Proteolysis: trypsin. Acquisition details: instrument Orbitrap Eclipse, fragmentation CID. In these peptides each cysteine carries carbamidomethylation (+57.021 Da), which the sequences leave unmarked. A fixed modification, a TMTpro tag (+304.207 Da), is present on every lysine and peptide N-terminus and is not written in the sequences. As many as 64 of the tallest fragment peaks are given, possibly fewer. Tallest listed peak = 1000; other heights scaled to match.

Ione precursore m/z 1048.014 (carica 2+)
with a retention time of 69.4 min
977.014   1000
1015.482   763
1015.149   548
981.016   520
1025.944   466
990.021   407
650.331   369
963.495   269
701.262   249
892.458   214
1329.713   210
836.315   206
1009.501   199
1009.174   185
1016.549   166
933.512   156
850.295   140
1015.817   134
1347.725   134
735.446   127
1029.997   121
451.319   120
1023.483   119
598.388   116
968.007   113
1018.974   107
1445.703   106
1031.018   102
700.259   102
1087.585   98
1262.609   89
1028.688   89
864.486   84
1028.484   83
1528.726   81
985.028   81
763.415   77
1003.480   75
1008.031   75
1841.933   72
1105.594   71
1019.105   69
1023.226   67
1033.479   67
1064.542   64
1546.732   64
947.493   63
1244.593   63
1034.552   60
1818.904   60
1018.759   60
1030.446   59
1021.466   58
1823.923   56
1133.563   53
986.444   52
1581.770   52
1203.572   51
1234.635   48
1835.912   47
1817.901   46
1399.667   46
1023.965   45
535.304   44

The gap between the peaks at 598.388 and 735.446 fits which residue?
Taking the difference yields 137.058, in agreement with histidine (H), residue mass 137.059.

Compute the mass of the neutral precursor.
From (m/z − 1.00728) × 2 we get 2094.013 Da.

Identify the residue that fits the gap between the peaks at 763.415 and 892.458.
The difference is 129.043, which corresponds to glutamate (E), residue mass 129.043.

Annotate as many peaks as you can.
y1 +K = 451.32; y2 +F = 598.39; y3 +H = 735.45; y4 +E = 864.49; y7 +ATS(ph) = 1203.57; y9 +LE = 1445.70; b2 +TE = 535.30; b3 +D = 650.33; b4 +L = 763.42; b5 +E = 892.46; b6 +A = 963.50; b7 +T = 1064.54; y5-H3PO4 = 933.51; y6-H3PO4 = 1034.55; y7-H3PO4 = 1105.59; y8-H3PO4 = 1234.64; y9-H3PO4 = 1347.73; b8-H3PO4 = 1133.56; b9-H3PO4 = 1262.61; b10-H3PO4 = 1399.67; b11-H3PO4 = 1546.73

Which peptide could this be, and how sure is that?
1. TEDLEATS(ph)EHFK | 99%